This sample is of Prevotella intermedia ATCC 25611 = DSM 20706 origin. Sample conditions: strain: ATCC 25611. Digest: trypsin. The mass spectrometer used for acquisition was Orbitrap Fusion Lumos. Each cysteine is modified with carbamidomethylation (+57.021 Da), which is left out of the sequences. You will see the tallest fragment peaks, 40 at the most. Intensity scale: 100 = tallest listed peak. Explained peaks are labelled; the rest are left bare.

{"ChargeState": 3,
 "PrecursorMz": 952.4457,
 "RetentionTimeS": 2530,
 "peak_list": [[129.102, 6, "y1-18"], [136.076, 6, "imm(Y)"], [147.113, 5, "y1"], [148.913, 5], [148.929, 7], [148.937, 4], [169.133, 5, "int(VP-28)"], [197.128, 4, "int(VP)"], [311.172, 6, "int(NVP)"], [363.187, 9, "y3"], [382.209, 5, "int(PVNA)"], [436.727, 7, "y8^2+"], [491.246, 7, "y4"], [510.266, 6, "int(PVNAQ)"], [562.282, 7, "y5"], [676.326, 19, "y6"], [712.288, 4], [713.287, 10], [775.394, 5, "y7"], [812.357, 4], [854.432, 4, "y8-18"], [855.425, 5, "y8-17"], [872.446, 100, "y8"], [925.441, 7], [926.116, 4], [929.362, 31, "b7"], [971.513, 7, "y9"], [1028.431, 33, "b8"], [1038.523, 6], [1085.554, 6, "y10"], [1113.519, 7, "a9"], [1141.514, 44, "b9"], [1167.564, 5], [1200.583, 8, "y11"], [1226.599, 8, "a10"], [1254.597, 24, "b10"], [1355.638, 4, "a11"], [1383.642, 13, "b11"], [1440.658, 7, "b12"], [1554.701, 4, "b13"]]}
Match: TDYRDYDVLIEGNTDNVPVNAQSEK (confident, 99%)
PTMs: none
Elemental formula: C121H187N33O47
Calculated monoisotopic mass: 2854.3257 Da
Share of listed intensity explained: 88%
Backbone bonds with an ion: 17 of 24
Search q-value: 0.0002
Observed mass: 2854.315 Da
Cleavage: one end was not made by the enzyme